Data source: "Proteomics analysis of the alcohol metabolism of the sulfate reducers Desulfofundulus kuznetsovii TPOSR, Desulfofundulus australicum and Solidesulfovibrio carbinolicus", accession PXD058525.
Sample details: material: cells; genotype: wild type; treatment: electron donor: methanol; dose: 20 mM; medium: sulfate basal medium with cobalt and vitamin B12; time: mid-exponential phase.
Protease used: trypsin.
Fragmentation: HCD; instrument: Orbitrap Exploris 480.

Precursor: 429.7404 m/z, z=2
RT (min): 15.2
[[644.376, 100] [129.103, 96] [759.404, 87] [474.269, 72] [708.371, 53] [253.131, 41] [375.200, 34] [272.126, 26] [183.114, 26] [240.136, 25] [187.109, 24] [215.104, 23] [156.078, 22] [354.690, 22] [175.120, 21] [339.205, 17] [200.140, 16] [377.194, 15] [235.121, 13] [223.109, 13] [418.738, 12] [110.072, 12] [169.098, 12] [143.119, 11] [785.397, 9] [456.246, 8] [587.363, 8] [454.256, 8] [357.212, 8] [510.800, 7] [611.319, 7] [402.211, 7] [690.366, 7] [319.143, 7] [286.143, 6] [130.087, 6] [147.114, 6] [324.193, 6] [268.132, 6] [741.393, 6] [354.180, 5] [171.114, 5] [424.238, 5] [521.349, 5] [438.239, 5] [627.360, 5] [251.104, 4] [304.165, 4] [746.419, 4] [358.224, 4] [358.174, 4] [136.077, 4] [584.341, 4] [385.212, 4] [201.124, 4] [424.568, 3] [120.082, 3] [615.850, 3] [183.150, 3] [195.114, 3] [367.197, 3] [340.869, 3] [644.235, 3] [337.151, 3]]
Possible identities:
1) VDGLVAER - near certain
Calculated mass: 857.4607 Da | Error: +6.5 ppm | Cleavages seen: 7 of 7 | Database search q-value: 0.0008 | From protein: Cysteine--tRNA ligase (cysS, A0A4P6HKR2) | Protein positions: 440-447 | Neutral mass: 857.466 Da
What each peak is: 175.120: y1 | 304.165: y2 | 375.200: y3 | 474.269: y4 | 644.376: y6 | 759.404: y7 | 215.104: b2 | 272.126: b3 | 385.212: b4 | 358.174: y3-NH3 | 741.393: y7-H2O | 367.197: b4-H2O | 187.109: a2 | 357.212: a4 | 143.119: internal GL-CO | 171.114: internal GL | 286.143: internal DGL